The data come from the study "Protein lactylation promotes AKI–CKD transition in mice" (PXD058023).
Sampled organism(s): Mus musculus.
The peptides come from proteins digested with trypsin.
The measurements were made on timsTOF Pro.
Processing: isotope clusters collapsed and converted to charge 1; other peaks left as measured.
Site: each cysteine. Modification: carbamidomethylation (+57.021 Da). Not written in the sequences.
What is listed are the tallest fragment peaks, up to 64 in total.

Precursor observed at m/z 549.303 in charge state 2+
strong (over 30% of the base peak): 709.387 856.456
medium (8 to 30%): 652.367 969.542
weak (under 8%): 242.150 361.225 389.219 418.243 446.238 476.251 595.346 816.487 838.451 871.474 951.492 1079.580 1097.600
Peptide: GAIFGGFK[+86.0368]SK - 85%; else something else - 15%
Modifications: hydroxyisobutyrylation on K8
Monoisotopic mass: 1096.5917 Da
Organism: Mus musculus
Precursor neutral mass: 1096.591 Da
Fragment annotation: 242.150: b3, 361.225: a4, 389.219: b4, 418.243: a5, 446.238: b5, 476.251: b9^2+, 595.346: y4, 652.367: y5, 709.387: y6, 838.451: y7-H2O, 856.456: y7, 951.492: b9, 969.542: y8, 1097.600: precursor